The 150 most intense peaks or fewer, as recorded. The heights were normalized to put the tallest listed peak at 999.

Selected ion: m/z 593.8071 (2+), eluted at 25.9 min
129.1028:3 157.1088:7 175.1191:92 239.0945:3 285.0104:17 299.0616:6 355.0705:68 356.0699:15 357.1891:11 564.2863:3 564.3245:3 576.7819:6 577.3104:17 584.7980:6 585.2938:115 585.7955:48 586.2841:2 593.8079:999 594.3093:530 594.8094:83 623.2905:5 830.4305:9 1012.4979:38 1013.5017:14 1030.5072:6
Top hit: RAEHENFKR
Probability: 0.99
Modified residues: none | Calculated mass: 1185.6003 Da | Precursor mass error: -0.6 ppm | Bond coverage: 4 of 8 | Source protein: Glutamylpolyamine synthetase (spuB, Q88CJ7) | Location: 430-438 | Precursor neutral mass: 1185.600 Da | Residues the ladder does not order: A2-E3, H4-E5, N6-K8
Interpreted peaks: parent++ at 593.8079 | parent++ 13C at 594.3093 | parent-NH3++ at 585.2938 | y1 at 175.1191 | parent++ 13C2 at 594.8094 | parent-NH3++ 13C at 585.7955 | b8 at 1012.4979 | b8 13C at 1013.5017 | b3 at 357.1891 | y6 at 830.4305 | y1-H2O at 157.1088 | parent-H2O++ at 584.7980 | y8 at 1030.5072 | b5 at 623.2905 | y4 at 564.3245

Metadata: Species of origin: Pseudomonas putida KT2440. The sample: strain: PaW85 (KT2440 isogenic); material: whole cells; genotype: truA deletion; medium: M9 glucose + casamino acids; time: mid-log phase. Peptides were generated by digestion with trypsin. The peptides were measured on LTQ Orbitrap XL.